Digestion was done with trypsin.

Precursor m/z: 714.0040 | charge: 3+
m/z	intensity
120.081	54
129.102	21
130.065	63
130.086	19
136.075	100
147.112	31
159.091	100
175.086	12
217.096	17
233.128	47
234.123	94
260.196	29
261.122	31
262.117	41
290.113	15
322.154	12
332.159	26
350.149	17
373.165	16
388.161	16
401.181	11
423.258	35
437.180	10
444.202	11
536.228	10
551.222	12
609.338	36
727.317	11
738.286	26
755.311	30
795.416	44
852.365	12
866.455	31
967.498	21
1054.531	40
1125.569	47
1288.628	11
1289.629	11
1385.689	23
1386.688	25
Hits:
1) NFGSYWPYASTAWWYIK, 99%
Mods: none
Formula: C108H134N22O25
Precursor error: +0.5 ppm
Explained intensity: 90%
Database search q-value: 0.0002
Ion assignments:
120.081	54	Imm-F
129.102	21	y1-18
130.065	63	n/a
130.086	19	y1-17
136.075	100	Imm-Y
147.112	31	y1
159.091	100	Imm-W
175.086	12	n/a
217.096	17	n/a
233.128	47	int. PY-28
234.123	94	a2
260.196	29	y2
261.122	31	int. PY
262.117	41	b2
290.113	15	n/a
322.154	12	int. YW-28
332.159	26	int. PYA
350.149	17	int. YW
373.165	16	int. WW
388.161	16	b4-18
401.181	11	n/a
423.258	35	y3
437.180	10	int. SYW
444.202	11	int. AWW
536.228	10	int. WWY
551.222	12	b5-18
609.338	36	y4
727.317	11	a6
738.286	26	b6-17
755.311	30	b6
795.416	44	y5
852.365	12	b7
866.455	31	y6
967.498	21	y7
1054.531	40	y8
1125.569	47	y9
1288.628	11	y10
1289.629	11	y10 13C
1385.689	23	y11
1386.688	25	y11 13C